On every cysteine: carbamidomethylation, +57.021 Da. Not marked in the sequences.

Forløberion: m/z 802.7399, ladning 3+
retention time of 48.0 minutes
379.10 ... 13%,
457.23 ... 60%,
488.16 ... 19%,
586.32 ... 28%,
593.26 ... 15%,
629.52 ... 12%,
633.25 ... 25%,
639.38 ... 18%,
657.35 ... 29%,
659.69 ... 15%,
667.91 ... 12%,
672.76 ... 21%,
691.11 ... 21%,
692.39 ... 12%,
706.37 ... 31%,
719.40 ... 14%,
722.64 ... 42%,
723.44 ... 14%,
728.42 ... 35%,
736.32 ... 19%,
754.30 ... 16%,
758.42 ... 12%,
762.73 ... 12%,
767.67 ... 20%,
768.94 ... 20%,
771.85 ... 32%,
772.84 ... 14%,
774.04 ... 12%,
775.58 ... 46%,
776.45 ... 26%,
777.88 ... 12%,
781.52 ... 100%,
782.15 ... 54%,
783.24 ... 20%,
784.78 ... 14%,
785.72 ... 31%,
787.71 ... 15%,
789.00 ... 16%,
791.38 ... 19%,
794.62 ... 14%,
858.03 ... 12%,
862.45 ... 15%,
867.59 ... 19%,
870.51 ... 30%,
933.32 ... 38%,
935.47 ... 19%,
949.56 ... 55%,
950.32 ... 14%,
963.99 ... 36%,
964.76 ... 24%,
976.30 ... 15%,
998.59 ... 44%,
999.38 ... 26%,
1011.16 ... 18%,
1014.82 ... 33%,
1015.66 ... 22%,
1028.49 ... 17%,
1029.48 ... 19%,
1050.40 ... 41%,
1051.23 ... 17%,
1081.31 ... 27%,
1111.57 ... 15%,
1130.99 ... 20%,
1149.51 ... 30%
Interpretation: M(ox)CATGHRPICQDTGIVTVFVK, probability 0.99
Mods: oxidation on M1; Formula: C102H168N30O31S3; Monoisotopic mass: 2405.1654 Da; Bonds covered: 10 of 20; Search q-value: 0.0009; Residues the ladder does not order: M1-C2, H6-R7, P8-D12, G14-I15, T17-F19, V20-K21
Fragment annotation:
379.10 ... 13% (b3),
457.23 ... 60% (?),
488.16 ... 19% (?),
586.32 ... 28% (?),
593.26 ... 15% (y5),
629.52 ... 12% (?),
633.25 ... 25% (?),
639.38 ... 18% (?),
657.35 ... 29% (?),
659.69 ... 15% (?),
667.91 ... 12% (?),
672.76 ... 21% (?),
691.11 ... 21% (?),
692.39 ... 12% (y6),
706.37 ... 31% (?),
719.40 ... 14% (?),
722.64 ... 42% (b12++),
723.44 ... 14% (?),
728.42 ... 35% (?),
736.32 ... 19% (?),
754.30 ... 16% (?),
758.42 ... 12% (?),
762.73 ... 12% (?),
767.67 ... 20% (?),
768.94 ... 20% (?),
771.85 ... 32% (?),
772.84 ... 14% (?),
774.04 ... 12% (?),
775.58 ... 46% (?),
776.45 ... 26% (?),
777.88 ... 12% (?),
781.52 ... 100% (?),
782.15 ... 54% (?),
783.24 ... 20% (?),
784.78 ... 14% (?),
785.72 ... 31% (?),
787.71 ... 15% (?),
789.00 ... 16% (y14++),
791.38 ... 19% (?),
794.62 ... 14% (?),
858.03 ... 12% (b15++ or y15-H2O++),
862.45 ... 15% (y8),
867.59 ... 19% (?),
870.51 ... 30% (?),
933.32 ... 38% (?),
935.47 ... 19% (y16++),
949.56 ... 55% (?),
950.32 ... 14% (?),
963.99 ... 36% (y17++),
964.76 ... 24% (?),
976.30 ... 15% (?),
998.59 ... 44% (b18-H2O++),
999.38 ... 26% (?),
1011.16 ... 18% (?),
1014.82 ... 33% (y18++),
1015.66 ... 22% (?),
1028.49 ... 17% (?),
1029.48 ... 19% (?),
1050.40 ... 41% (y19++),
1051.23 ... 17% (?),
1081.31 ... 27% (b19++),
1111.57 ... 15% (?),
1130.99 ... 20% (?),
1149.51 ... 30% (?)

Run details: The sample: organism: Azotobacter chroococcum; strain: NCIMB 8003; material: cells. Enzyme: trypsin. Fragmentation was carried out by CID, with Orbitrap Fusion as the instrument. Fragment m/z values are accurate only to about 0.5.